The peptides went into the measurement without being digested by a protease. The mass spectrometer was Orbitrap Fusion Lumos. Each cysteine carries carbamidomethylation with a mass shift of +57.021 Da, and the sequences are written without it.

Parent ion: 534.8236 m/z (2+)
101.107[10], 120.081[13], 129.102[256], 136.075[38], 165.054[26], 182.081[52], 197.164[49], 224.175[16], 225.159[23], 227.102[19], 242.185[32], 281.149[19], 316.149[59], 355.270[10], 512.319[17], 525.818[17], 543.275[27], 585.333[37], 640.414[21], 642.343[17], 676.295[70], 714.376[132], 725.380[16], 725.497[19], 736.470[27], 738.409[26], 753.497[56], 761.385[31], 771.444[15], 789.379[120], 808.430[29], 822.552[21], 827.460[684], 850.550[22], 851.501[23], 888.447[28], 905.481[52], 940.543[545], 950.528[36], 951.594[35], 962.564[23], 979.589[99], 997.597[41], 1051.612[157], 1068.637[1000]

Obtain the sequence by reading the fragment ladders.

The 2+ precursor ion, m/z 534.8236, has neutral mass 1067.633 Da.

The y ladder begins at 19.018 (water plus a proton) and is read from the C-terminus:
y(n) 316.149: +297.131 = a stretch that the mass alone does not identify
y(n) 585.333: +269.184 = a gap that may be L/I + R (this step gives no order)
y(n) 714.376: +129.043 = E
y(n) 827.460: +113.084 = L/I
y(n) 940.543: +113.083 = L/I
From the final y ion to the full peptide (MH+): 128.10 = K

From the N-terminus, the b series, with one proton (1.007) as its origin:
b2 242.185: +241.178 = a gap that may be K + L/I (this step gives no order)
b3 355.270: +113.085 = L/I
b5 640.414: +285.144 = a gap that may be E + R, or V + W (this step gives no order)
b6 753.497: +113.083 = L/I
b7 850.550: +97.053 = P
b8 979.589: +129.039 = E
Gap from the last b ion to MH+ - H2O: 71.04 = A

The complement of y 585.333 lies 156.10 from b 640.414: R

Spectrum assigned to KLLERLPEA (calc. 1067.634 Da). The mass differences alone cannot distinguish L from I.

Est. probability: 0.99
Assignments:
- 316.149: y3
- 585.333: y5
- 714.376: y6
- 827.460: y7
- 940.543: y8
- 242.185: b2
- 355.270: b3
- 640.414: b5
- 753.497: b6
- 850.550: b7
- 979.589: b8
- 224.175: b2-H2O
- 225.159: b2-NH3
- 736.470: b6-NH3
- 962.564: b8-NH3
- 101.107: a1
- 725.497: a6
- 822.552: a7
- 951.594: a8
- 525.818: parent-H2O²⁺
- 1068.637: parent
- 227.102: internal PE
- 512.319: internal LLER